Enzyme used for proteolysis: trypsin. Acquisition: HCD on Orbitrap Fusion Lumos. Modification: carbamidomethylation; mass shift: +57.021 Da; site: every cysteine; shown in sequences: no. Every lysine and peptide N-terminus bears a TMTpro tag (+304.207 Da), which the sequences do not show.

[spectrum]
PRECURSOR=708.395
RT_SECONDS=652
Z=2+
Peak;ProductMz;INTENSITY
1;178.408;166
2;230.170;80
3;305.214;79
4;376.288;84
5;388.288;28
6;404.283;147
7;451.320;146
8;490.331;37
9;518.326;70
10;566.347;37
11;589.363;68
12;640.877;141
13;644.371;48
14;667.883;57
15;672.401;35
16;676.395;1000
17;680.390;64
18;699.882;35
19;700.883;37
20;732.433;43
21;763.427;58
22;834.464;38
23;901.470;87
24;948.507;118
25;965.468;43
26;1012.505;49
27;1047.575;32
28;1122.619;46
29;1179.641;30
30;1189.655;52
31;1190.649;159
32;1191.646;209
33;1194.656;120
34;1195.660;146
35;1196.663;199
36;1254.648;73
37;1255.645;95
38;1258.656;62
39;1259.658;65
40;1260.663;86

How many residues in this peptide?
7 residues long.

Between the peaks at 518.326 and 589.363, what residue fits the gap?
The residue matching the gap of 71.037 is alanine (A), residue mass 71.037.

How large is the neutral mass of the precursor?
1414.775 Da, obtained as 2 × (m/z − 1.00728).

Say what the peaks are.
451.32 is y1 +K | 566.35 is y2 +D | 680.39 is y3 +N | 1012.51 is y6 +NAM[+15.9949] | 404.28 is b1 +V | 518.33 is b2 +N | 589.36 is b3 +A | 965.47 is b6 +M[+15.9949]ND | 763.43 is y4-CH4SO | 834.46 is y5-CH4SO | 948.51 is y6-CH4SO | 672.40 is b4-CH4SO | 901.47 is b6-CH4SO | 376.29 is a1 | 490.33 is a2 | 676.40 is parent-CH4SO²⁺ | 699.88 is parent-NH3²⁺ | 305.21 is intact tag

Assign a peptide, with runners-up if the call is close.
VNAM[+15.9949]NDK
Assignment confidence: 0.99